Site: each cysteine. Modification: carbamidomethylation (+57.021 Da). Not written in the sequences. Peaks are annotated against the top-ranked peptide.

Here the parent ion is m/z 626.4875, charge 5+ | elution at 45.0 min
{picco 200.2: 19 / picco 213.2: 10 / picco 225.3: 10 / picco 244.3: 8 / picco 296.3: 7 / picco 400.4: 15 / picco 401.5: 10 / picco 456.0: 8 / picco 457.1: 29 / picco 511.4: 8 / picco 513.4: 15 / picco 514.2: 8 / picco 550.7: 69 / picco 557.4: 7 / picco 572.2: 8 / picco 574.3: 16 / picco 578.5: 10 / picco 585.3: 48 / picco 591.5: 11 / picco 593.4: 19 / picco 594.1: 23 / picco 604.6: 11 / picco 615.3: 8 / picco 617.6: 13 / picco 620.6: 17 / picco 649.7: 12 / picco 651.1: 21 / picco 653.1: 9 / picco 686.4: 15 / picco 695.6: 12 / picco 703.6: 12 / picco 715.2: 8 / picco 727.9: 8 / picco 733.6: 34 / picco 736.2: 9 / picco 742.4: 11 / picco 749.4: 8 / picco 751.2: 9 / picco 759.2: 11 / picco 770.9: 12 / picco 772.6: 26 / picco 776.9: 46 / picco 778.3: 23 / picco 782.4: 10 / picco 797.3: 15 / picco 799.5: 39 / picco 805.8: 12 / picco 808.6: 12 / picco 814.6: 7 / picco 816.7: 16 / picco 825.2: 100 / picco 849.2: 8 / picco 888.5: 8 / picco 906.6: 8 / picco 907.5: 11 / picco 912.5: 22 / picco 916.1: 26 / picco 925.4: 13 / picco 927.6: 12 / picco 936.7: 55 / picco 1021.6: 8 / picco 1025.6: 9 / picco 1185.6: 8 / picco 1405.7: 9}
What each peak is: y6 742.4, y7 +G 799.5, y7²⁺ 400.4, y8 +L 912.5, y8²⁺ 457.1, y9 +L 1025.6, y9²⁺ 513.4, y10 +C 1185.6, y10²⁺ 593.4, y17²⁺ 936.7, y19³⁺ +GK 686.4, y21³⁺ +QF 778.3, y22³⁺ +D 816.7, b2 +SH 225.3, b3 +A 296.3, b5 +CE 585.3, b7 +PD 797.3, b8 +Q 925.4, b15²⁺ 814.6, b17²⁺ +SD 916.1, y17-H2O²⁺ 927.6, a5 557.4
First choice: SHACEPDQFGKPGGCSDICLLGNSHKTR 99%
Modifications: only the fixed ones | Molecular formula: C128H202N42O44S3 | Calculated monoisotopic mass: 3127.4022 Da | Precursor mass error: -0.4 ppm | Neutral mass: 3127.401 Da | Stretches of unproven order: S1-H2, C4-E5, G10-K11, P12-C15, S16-D17, N23-R28

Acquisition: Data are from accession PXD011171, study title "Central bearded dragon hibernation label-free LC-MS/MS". The material is from Pogona vitticeps. Proteins were subjected to digestion with trypsin. Instrument for these spectra: Orbitrap Fusion Lumos. Fragments were measured at unit resolution, so match them within 0.5 m/z.